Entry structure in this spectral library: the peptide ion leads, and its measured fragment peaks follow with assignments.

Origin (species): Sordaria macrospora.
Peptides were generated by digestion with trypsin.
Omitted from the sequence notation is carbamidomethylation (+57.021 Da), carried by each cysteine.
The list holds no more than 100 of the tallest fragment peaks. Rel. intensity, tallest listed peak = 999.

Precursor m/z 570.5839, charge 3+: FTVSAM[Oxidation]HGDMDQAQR
120.0811,999 imm F; 126.4463,29; 126.4666,27; 129.1026,195; 130.0862,48; 136.0759,768; 143.1180,313; 147.1130,121; 159.0917,48; 169.0965,35
171.1131,264; 173.1289,102; 175.1191,121 y1; 176.1069,531; 183.0774,24; 186.0905,81; 187.1077,174; 191.0814,33; 196.4620,55; 200.1025,97
201.1234,39; 215.1028,109; 221.1281,458 a2; 231.1129,221 b2-H2O; 240.1342,67 internal VSA-H2O; 244.1294,54; 249.1232,218 b2; 257.1247,85; 258.1460,31 internal VSA; 286.1396,424
299.1387,295; 303.1755,33 y2; 310.1143,25 internal HGD; 310.1757,60; 327.1326,29; 328.1601,30 internal QAQ; 330.1818,46 b3-H2O; 341.1812,25; 343.1980,33; 357.1727,31
357.2180,30; 374.2156,52 y3; 375.6897,25; 423.2583,33; 430.2279,27; 489.2159,28; 502.2741,256 y4; 505.2191,104; 529.2266,53 y9²⁺; 537.2231,107
538.2870,43; 552.7856,36; 581.3104,22; 598.3195,408; 602.7418,54 y10²⁺; 617.2981,63 y5; 618.3190,23; 638.2628,40 y11²⁺; 645.8455,37; 649.7782,179
662.8635,37; 663.3717,109; 667.3285,124; 699.3138,169; 700.3323,38; 712.8967,34; 722.2972,46 y13-H2O²⁺; 729.3495,24; 748.3318,111 y6; 749.8385,54
750.3638,212; 770.4200,45; 783.4419,223; 790.3879,96; 797.3094,23; 805.9261,26; 814.3644,258; 863.3593,74 y7; 872.3868,201; 884.4858,417
913.4301,145; 920.3906,320 y8; 936.3884,211; 977.4267,155; 997.5773,194; 1009.4338,106; 1057.4414,146 y9; 1058.4314,25; 1068.5923,33; 1069.6108,47
1073.4330,92; 1119.5562,24; 1125.6292,345; 1140.4777,59 y10-CH4SO; 1236.6658,134; 1254.6442,26; 1362.5520,377 y12; 1461.6075,280 y13; 1562.6592,77 y14; 1614.8733,31
Reliability: almost certain